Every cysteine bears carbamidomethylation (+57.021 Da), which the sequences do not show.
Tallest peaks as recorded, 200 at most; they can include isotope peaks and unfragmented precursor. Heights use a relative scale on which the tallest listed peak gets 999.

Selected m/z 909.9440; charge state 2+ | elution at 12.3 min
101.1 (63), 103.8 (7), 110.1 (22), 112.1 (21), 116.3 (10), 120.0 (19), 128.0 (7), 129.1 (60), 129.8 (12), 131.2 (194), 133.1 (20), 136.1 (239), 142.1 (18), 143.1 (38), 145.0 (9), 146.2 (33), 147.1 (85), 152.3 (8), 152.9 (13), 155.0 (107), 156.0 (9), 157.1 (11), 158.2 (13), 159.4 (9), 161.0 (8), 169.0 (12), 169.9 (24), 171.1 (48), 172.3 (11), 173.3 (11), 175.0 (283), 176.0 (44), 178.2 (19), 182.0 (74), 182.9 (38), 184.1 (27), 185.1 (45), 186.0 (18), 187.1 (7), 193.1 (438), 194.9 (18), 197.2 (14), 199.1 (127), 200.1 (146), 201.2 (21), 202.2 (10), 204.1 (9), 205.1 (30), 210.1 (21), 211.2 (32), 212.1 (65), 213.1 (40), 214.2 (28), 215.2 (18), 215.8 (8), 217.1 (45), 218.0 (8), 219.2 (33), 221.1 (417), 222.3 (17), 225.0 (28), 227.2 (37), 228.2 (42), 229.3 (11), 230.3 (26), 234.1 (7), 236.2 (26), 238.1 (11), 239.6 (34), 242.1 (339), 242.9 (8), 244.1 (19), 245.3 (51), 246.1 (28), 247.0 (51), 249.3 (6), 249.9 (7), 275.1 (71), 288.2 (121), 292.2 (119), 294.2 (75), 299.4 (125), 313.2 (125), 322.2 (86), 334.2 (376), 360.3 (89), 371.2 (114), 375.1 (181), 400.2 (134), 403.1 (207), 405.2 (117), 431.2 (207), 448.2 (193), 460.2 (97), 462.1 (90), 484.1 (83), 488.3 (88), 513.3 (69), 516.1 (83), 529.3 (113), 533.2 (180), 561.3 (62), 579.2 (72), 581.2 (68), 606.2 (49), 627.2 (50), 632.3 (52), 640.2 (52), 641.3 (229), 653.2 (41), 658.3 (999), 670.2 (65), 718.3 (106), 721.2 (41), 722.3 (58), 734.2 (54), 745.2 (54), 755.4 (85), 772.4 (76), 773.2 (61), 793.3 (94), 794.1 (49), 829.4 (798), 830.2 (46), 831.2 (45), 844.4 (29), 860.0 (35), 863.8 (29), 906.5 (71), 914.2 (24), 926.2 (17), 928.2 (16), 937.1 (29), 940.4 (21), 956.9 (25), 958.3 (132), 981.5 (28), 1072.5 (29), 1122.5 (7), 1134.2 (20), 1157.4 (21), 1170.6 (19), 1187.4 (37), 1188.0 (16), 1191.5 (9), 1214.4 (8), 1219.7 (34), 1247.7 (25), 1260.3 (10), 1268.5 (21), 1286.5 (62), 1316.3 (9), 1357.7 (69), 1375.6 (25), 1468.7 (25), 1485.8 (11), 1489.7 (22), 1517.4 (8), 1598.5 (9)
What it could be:
  GYLQAVDNEGNPLCLR (99%)
Molecular formula: C77H123N23O26S
Monoisotopic mass: 1817.8730 Da
Mass error: +0.2 ppm
Observed mass: 1817.873 Da
Stretches of unproven order: G1-Y2
Annotated peaks:
m/z 136.1: Imm-Y
m/z 175.0: y1
m/z 193.1: a2
m/z 221.1: b2
m/z 288.2: y2
m/z 334.2: b3
m/z 431.2: y3-NH3
m/z 448.2: y3
m/z 462.1: b4
m/z 516.1: b5-NH3
m/z 533.2: b5
m/z 561.3: y4
m/z 632.3: b6
m/z 640.2: y5-H2O
m/z 641.3: y5-NH3
m/z 658.3: y5
m/z 755.4: y6-NH3
m/z 772.4: y6
m/z 829.4: y7
m/z 830.2: y7+i
m/z 844.4: b8-NH3
m/z 940.4: y8-H2O
m/z 958.3: y8
m/z 1072.5: y9
m/z 1268.5: y11-H2O
m/z 1286.5: y11
m/z 1357.7: y12
m/z 1468.7: y13-NH3

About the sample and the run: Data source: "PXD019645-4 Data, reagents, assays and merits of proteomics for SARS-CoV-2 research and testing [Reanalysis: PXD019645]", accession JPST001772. Protein digestion was performed with trypsin. The instrument was Orbitrap Fusion Lumos. Expect fragment mass errors of up to 0.5 m/z.